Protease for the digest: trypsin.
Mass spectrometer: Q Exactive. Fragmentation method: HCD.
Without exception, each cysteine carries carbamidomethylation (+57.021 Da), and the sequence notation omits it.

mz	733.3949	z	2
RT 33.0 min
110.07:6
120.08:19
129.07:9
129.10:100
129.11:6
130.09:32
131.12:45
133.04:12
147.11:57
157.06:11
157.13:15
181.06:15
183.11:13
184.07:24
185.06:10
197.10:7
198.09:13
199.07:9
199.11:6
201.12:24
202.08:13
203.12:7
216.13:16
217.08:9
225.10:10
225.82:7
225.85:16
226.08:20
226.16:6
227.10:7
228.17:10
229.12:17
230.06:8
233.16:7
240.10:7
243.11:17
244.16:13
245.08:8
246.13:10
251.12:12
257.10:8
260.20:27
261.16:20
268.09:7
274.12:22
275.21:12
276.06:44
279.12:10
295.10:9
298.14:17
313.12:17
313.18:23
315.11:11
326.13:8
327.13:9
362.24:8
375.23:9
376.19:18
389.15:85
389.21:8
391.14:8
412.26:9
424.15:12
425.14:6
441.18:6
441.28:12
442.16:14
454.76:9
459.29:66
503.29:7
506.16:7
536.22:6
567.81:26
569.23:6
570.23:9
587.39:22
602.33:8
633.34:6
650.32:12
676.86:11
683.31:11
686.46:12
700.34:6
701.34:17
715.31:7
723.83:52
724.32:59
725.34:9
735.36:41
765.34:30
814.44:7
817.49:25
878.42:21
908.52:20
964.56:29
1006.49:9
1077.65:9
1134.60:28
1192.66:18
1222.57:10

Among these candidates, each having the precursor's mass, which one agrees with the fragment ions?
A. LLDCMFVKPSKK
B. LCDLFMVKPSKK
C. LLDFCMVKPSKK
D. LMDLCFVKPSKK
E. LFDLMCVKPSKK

It is B, LCDLFMVKPSKK.

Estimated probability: 99%
Marked peaks:
y1: 147.11
y2: 275.21
y3: 362.24
y4: 459.29
y5: 587.39
y6: 686.46
y7: 817.49
y8: 964.56
y9: 1077.65
y10: 1192.66
y11 2+: 676.86
b2: 274.12
b3: 389.15
y1-H2O: 129.10
y1-NH3: 130.09
y4-H2O: 441.28
a2: 246.13
int(KPS): 313.18
int(DLF): 376.19
int(VKPS): 412.26
int(CDLF): 536.22
imm. F: 120.08
imm. C(cam): 133.04